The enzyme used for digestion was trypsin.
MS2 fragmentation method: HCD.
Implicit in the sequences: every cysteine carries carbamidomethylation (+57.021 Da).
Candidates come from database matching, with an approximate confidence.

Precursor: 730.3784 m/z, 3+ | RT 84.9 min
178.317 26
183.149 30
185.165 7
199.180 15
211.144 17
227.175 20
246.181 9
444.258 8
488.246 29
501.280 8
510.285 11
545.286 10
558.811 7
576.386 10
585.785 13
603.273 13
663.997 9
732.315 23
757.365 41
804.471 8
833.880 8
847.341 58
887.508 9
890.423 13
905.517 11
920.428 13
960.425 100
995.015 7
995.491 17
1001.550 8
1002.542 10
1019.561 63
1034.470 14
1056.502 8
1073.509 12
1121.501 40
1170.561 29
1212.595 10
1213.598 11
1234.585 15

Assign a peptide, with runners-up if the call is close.
VLIHINNTNPILDEDSPER - high, 99%

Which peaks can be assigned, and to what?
[(183.149, "internal PI-CO"), (185.165, "a2+"), (199.180, "internal LI-CO"), (211.144, "internal PI"), (227.175, "internal LI"), (444.258, "b8-H2O++"), (488.246, "y4+"), (501.280, "b9-H2O++"), (510.285, "b9++"), (558.811, "b10++"), (576.386, "b5+"), (585.785, "y10++"), (603.273, "y5+"), (732.315, "y6+"), (804.471, "b7+"), (847.341, "y7+"), (887.508, "b8-H2O+"), (905.517, "b8+"), (960.425, "y8+"), (1001.550, "b9-H2O+"), (1002.542, "b9-NH3+"), (1019.561, "b9+"), (1073.509, "y9+"), (1170.561, "y10+")]

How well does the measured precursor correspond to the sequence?
The calculated m/z is 730.3781, so the error is +0.4 ppm.

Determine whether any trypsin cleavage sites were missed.
Count: 0.

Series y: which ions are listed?
y4, y5, y6, y7, y8, y9 and y10.